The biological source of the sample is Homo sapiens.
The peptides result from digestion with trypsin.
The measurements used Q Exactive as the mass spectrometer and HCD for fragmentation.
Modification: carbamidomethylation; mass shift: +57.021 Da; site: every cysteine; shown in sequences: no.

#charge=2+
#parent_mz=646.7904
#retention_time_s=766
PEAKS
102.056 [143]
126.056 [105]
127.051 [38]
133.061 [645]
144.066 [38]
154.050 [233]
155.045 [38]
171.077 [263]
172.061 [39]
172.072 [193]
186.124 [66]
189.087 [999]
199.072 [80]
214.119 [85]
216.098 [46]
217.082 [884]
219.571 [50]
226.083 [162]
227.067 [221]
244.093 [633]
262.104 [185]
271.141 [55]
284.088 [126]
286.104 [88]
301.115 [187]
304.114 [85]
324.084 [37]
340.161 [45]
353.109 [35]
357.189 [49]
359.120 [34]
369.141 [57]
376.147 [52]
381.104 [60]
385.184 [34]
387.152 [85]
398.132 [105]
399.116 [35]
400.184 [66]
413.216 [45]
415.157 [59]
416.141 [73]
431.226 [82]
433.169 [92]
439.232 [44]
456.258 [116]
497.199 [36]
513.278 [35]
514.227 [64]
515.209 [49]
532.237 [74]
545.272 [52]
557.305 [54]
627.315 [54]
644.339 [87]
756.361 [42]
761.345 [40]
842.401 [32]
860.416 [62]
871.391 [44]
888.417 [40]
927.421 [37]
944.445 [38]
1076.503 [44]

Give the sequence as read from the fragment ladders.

A precursor at m/z 646.7904 with charge 2+ means a neutral mass of 1291.566 Da.

y ions, from the C-terminus, starting at water plus a proton (19.018):
y1 133.061: +114.043 = N
y2 262.104: +129.043 = E
y3 376.147: +114.043 = N
y4 433.169: +57.022 = G
y5 532.237: +99.068 = V
y? 888.417: +356.180 = unidentified residues
y? 1076.503: +188.086 = a gap that fits S + T (order open)
From the final y ion to the whole peptide (MH+): 216.07 = a gap that fits D + T, or E + S (order open)

Take a proton (1.007) as the start and read the b series from the N-terminus:
b2 217.082: +216.075 = a gap that fits D + T, or E + S (order open)
b3 304.114: +87.032 = S
b? 761.345: +457.231 = unidentified residues
b? 860.416: +99.071 = V

Joining the ladders at b 304.114 and y 888.417: 101.05 = T

These steps get as far as <216.075>ST<356.180>VGNEN, leaving the gaps open.

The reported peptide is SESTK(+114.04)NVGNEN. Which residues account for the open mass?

SE weighs 216.075, for the gap of 216.075.
K(+114.04)N weighs 356.181, for the gap of 356.180.
Peptide mass: 1291.564 Da (calculated).

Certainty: 99%
Ions assigned:
102.06 → immonium E
133.06 → y(1)
172.07 → internal-GN
186.12 → internal-NV-CO
189.09 → a(2)
199.07 → b(2)-H2O
214.12 → internal-NV
217.08 → b(2)
244.09 → y(2)-H2O
262.10 → y(2)
271.14 → internal-NVG
286.10 → b(3)-H2O
301.12 → internal-GNE
304.11 → b(3)
357.19 → internal-K(+114.04)N
359.12 → y(3)-NH3
376.15 → y(3)
385.18 → internal-NVGN
387.15 → b(4)-H2O
400.18 → internal-VGNE
413.22 → internal-STK(+114.04)-H2O
415.16 → y(4)-H2O
416.14 → y(4)-NH3
431.23 → internal-STK(+114.04)
433.17 → y(4)
456.26 → internal-K(+114.04)NV
513.28 → internal-K(+114.04)NVG
514.23 → y(5)-H2O
515.21 → y(5)-NH3
532.24 → y(5)
545.27 → internal-STK(+114.04)N
557.31 → internal-TK(+114.04)NV
761.35 → b(6)
842.40 → b(7)-H2O
860.42 → b(7)
871.39 → y(7)-NH3
888.42 → y(7)
1076.50 → y(9)